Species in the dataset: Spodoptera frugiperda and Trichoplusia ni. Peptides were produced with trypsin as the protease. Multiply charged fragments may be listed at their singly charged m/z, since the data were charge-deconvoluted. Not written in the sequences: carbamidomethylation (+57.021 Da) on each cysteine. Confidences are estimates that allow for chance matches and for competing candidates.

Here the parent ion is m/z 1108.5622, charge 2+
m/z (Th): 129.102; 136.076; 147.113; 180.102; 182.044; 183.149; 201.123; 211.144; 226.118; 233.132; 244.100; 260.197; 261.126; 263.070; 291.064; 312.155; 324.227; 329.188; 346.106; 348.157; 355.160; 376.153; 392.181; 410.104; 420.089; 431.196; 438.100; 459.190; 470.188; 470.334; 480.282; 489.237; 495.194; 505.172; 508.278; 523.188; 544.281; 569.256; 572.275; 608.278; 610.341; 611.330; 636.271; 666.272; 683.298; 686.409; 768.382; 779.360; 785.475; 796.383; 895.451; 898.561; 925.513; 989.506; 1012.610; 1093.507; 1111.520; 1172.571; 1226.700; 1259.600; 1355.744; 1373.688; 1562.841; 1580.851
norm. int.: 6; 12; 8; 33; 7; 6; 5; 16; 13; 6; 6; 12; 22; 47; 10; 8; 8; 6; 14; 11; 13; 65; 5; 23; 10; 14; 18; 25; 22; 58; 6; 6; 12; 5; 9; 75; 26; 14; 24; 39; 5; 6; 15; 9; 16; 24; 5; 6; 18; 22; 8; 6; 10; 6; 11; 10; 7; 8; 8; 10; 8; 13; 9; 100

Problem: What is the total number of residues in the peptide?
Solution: It contains 19 residues.

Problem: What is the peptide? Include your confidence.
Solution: LM[+15.9949]DM[+15.9949]IPQEDVNIVSEPLIK
Confidence: 0.99
Competing matches: nothing close

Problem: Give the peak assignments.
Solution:
147.11 y1+
260.20 y2+
470.33 y4+
686.41 y6+
785.48 y7+
898.56 y8+
1012.61 y9+
1226.70 y11+
1355.74 y12+
1580.85 y14+
261.13 b2+
376.15 b3+
523.19 b4+
636.27 b5+
129.10 y1-H2O+
1562.84 y14-H2O+
312.16 b3-CH4SO+
459.19 b4-CH4SO+
572.28 b5-CH4SO+
233.13 a2+
348.16 a3+
495.19 a4+
608.28 a5+
183.15 int(IP-CO)
211.14 int(IP)
226.12 int(PQ)
263.07 int(M[+15.9949]D)
324.23 int(PLI)
355.16 int(PQE)
410.10 int(M[+15.9949]DM[+15.9949])
470.19 int(PQED)
569.26 int(PQEDV)
683.30 int(PQEDVN)

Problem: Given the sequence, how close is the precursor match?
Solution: theoretical_mz=1108.5631; error=-0.8 ppm.

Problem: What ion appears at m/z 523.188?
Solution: m/z 523.188: b4+, the first 4 residues (LMDM), charge 1+.

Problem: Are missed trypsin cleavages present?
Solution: It has none.

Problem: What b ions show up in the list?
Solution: b2, b3, b4 and b5.